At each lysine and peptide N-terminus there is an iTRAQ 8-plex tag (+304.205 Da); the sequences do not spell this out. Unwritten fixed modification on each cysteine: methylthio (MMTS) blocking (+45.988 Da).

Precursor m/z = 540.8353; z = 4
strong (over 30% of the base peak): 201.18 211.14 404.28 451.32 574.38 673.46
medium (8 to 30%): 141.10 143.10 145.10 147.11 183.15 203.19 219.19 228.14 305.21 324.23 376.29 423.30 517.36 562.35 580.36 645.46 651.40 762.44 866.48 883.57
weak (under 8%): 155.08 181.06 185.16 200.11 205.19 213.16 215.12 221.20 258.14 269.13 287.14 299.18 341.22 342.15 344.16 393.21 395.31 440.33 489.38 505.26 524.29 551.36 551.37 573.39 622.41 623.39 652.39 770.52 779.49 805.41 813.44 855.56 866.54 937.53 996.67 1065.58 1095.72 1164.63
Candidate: VLGVPIIVQASQAEK, almost certain, 99%
Formula: C84[13C]14H170N24[15N]2O27; Calculated monoisotopic mass: 2159.3139 Da; Explained intensity: 67%; Backbone bonds with an ion: 13 of 14; Source protein: RNA-binding protein 39 (RBM39, Q14498); Neutral mass: 2159.312 Da; Residues whose order the peaks leave open: S11-Q12
Interpreted peaks: {"183.15": "internal PI-CO", "185.16": "internal IV-CO", "211.14": "internal PI", "213.16": "internal IV", "324.23": "internal PII", "376.29": "a1", "404.28": "b1", "451.32": "y1", "489.38": "a2", "517.36": "b2", "524.29": "y7-H2O++", "551.36": "internal PIIVQ", "562.35": "y2-H2O", "574.38": "b3", "580.36": "y2", "645.46": "a4", "651.40": "y3", "673.46": "b4", "762.44": "y4-NH3", "770.52": "b5", "866.48": "y5", "883.57": "b6", "937.53": "y6", "996.67": "b7", "1065.58": "y7", "1095.72": "b8", "1164.63": "y8"}

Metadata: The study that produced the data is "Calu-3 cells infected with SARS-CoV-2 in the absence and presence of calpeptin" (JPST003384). Sample species: Homo sapiens. Experimental condition: strain: Calu-3; material: cells. Protease for the digest: trypsin. Acquired on TripleTOF 5600.